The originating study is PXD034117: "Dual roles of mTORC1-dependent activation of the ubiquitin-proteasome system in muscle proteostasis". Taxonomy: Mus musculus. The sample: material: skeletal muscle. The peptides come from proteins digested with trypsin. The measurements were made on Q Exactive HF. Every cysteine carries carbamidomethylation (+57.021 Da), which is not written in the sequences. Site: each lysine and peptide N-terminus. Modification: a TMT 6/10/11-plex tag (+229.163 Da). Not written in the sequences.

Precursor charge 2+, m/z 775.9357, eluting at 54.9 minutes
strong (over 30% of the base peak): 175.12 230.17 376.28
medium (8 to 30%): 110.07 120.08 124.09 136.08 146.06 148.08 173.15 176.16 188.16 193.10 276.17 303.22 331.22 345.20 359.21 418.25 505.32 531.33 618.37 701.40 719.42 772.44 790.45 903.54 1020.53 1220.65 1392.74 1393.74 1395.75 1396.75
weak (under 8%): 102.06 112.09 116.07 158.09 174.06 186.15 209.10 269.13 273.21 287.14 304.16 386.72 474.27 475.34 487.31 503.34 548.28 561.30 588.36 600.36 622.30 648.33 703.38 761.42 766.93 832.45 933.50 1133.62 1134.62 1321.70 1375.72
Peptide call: TSLSTALSSGLER
Match confidence: 99%
Molecular formula: C62[13C]4H116N17[15N]O24 | Calculated mass: 1549.8514 Da | Mass error: +3.5 ppm | Source protein: Rab11 family-interacting protein 5 (Rab11fip5, Q8R361) | Position in protein: 538-550 | Taxon: Mus musculus | Order not shown by the fragments: none
Ions assigned: y1 175.12 | y2 304.16 | y4 474.27 | y5 561.30 | y6 648.33 | y7 761.42 | y8 832.45 | y9 933.50 | y10 1020.53 | y11 1133.62 | y12 1220.65 | b1 331.22 | b2 418.25 | b3 531.33 | b4 618.37 | b5 719.42 | b6 790.45 | b7 903.54 | b10 1134.62 | y1-NH3 158.09 | y2-NH3 287.14 | b4-H2O 600.36 | b5-H2O 701.40 | b6-H2O 772.44 | a1 303.22 | a3 503.34 | p-H2O 2+ 766.93 | immonium E 102.06 | immonium R-NH3 112.09 | tag ion 230.17